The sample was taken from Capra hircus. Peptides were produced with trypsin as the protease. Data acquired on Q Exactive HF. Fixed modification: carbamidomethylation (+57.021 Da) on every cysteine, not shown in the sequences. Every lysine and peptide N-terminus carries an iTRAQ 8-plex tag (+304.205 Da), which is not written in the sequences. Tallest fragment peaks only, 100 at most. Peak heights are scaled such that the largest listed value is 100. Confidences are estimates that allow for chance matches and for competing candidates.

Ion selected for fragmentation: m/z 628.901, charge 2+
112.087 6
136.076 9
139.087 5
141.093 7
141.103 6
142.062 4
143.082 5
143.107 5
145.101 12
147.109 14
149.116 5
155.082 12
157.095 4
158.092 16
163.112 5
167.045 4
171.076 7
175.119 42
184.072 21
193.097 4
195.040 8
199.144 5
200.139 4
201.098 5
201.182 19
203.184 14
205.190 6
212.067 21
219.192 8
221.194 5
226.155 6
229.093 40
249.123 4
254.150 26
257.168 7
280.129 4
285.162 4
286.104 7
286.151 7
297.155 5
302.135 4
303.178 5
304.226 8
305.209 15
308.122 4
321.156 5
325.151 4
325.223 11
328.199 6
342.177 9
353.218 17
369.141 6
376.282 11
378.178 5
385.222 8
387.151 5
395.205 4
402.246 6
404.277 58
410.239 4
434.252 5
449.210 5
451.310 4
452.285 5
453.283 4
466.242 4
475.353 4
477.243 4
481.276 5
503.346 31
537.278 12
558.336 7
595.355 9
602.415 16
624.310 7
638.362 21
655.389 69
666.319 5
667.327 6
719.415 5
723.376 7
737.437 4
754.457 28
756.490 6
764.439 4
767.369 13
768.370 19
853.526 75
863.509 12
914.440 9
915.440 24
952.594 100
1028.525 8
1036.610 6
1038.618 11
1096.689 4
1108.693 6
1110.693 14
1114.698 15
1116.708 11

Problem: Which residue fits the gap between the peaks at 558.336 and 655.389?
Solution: They sit 97.053 apart, and that matches proline (P) (residue mass 97.053).

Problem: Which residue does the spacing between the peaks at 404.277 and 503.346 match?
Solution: With a residue mass of 99.068, valine (V) matches the gap of 99.069.

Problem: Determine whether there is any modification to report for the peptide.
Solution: No, none to report.

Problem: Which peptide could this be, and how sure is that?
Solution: VVVPGVVGAR
P(correct): 99%
Alternatives: n/a

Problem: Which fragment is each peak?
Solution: y_1 = 175.119, y_3 = 303.178, y_4 = 402.246, y_6 = 558.336, y_7 = 655.389, y_7++ = 328.199, y_8 = 754.457, y_9 = 853.526, b_1 = 404.277, b_2 = 503.346, b_3 = 602.415, b_5 = 756.490, y_1-NH3 = 158.092, y_3-NH3 = 286.151, y_4-NH3 = 385.222, y_7-NH3 = 638.362, y_8-NH3 = 737.437, a_1 = 376.282, a_2 = 475.353, VPG internal = 254.150, VVPG internal = 353.218, PGVVG internal = 410.239, PGVVGA internal = 481.276, imm(R-NH3) = 112.087

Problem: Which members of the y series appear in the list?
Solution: y1, y3, y4, y6, y7, y8 and y9.